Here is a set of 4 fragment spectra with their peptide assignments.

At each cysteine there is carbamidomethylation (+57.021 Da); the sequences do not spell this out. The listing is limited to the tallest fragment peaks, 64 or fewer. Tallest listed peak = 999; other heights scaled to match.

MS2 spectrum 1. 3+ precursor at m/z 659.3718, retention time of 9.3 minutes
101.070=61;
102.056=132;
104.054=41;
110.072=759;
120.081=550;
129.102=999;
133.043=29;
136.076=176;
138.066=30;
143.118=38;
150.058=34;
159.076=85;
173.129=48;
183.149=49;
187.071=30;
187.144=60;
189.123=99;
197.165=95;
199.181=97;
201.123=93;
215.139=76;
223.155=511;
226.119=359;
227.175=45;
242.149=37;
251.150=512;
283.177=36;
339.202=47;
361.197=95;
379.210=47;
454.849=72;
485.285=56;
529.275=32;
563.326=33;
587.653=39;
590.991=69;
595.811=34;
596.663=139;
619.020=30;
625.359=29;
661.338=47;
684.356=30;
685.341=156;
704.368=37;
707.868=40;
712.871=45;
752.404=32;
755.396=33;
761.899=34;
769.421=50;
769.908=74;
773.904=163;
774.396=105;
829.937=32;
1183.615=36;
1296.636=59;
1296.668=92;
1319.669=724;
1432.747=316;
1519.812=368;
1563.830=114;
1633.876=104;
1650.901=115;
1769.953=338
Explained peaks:
  101.070 imm Q
  102.056 imm E
  110.072 imm H
  189.123 y2
  199.181 internal-LL-CO
  223.155 a2
  227.175 internal-LL
  242.149 internal-LQ
  251.150 b2
  361.197 b3-H2O
  379.210 b3
  563.326 b5
  595.811 b10²⁺
  707.868 b12-H2O²⁺
  773.904 b13²⁺
  1319.669 b11
  1432.747 b12
  1769.953 b15-H2O
Peptide call: HLQLAIRNDEELNKLLG
Match confidence: 0.99
Calculated monoisotopic mass: 1975.0851 Da
Matched intensity: 45%

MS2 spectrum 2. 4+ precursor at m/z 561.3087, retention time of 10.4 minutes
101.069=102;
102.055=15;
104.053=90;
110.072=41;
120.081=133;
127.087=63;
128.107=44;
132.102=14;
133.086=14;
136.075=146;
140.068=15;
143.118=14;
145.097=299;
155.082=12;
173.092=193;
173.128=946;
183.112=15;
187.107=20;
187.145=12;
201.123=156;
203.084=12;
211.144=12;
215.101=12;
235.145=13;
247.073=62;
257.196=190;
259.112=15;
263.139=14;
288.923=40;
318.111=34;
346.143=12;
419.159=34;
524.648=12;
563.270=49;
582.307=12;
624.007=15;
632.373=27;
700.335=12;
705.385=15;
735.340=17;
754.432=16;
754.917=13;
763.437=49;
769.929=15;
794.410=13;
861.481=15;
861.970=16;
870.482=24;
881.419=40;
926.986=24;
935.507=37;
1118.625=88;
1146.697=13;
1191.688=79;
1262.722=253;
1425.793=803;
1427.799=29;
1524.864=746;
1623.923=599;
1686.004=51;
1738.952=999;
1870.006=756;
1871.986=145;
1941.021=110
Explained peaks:
  101.069 imm Q
  104.053 imm M
  136.075 imm Y
  145.097 internal-TA-CO
  155.082 internal-TA-H2O
  173.092 internal-TA
  173.128 a2
  183.112 b2-H2O
  187.107 internal-DV-CO
  201.123 b2
  203.084 internal-AM
  215.101 internal-DV
  235.145 internal-VY-CO
  247.073 internal-MD
  263.139 internal-VY
  318.111 internal-AMD
  346.143 internal-MDV
  419.159 internal-TAMD
  624.007 y16³⁺
  700.335 b7-H2O
  754.432 y13-NH3²⁺
  794.410 y7
  861.481 y15-NH3²⁺
  926.986 y16-NH3²⁺
  935.507 y16²⁺
  1191.688 y10
  1262.722 y11
  1425.793 y12
  1524.864 y13
  1623.923 y14
  1738.952 y15
  1870.006 y16
  1941.021 y17
Peptide call: TVTAMDVVYALKRQGRTLYG
Match confidence: 0.99
Calculated monoisotopic mass: 2241.1940 Da
Matched intensity: 84%

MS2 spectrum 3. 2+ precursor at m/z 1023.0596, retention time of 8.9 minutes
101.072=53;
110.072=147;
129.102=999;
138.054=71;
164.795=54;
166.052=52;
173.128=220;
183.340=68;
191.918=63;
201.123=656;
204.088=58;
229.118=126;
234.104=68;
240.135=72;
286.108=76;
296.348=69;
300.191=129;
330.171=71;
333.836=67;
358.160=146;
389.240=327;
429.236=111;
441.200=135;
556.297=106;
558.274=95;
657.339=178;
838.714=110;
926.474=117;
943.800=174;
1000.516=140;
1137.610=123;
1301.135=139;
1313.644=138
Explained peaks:
  173.128 a2
  201.123 b2
  300.191 b3
  358.160 internal-VEE
  389.240 y3
  429.236 b4
  558.274 b5
  657.339 b6
  1137.610 b11-H2O
Peptide call: TVVEEVVDGKVVSSEVKEI
Match confidence: 0.90
Calculated monoisotopic mass: 2044.0940 Da
Matched intensity: 38%
Protein match: Keratin, type I cytoskeletal 20 (Krt20, Q9D312)

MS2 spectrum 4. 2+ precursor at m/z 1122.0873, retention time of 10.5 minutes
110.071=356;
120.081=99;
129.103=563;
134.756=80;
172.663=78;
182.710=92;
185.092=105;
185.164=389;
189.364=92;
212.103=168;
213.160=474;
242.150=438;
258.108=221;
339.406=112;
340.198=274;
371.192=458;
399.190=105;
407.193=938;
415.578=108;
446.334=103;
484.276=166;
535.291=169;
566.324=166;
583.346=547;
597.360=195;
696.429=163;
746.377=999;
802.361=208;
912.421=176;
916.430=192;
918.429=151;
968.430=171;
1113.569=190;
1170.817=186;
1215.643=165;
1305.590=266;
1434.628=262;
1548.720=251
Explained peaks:
  120.081 imm F
  185.092 internal-PS
  185.164 a2
  212.103 internal-PN
  213.160 b2
  242.150 internal-LQ
  258.108 internal-QE
  340.198 internal-PNK
  371.192 internal-LQE
  407.193 y4
  484.276 internal-LQEI
  535.291 y5
  566.324 b5-NH3
  583.346 b5
  696.429 b6
  746.377 y7
  918.429 y9
  1113.569 prec-NH3²⁺
  1305.590 y13
  1434.628 y14
Peptide call: LVLQEILESDGKGDPNKPSGF
Match confidence: 0.90
Calculated monoisotopic mass: 2242.1481 Da
Matched intensity: 67%
Protein match: PDZ and LIM domain protein 1 (Pdlim1, O70400)

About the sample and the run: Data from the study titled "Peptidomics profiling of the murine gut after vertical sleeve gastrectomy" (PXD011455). Taxonomy: Mus musculus. Protease digestion: not performed. Instrument: Q Exactive.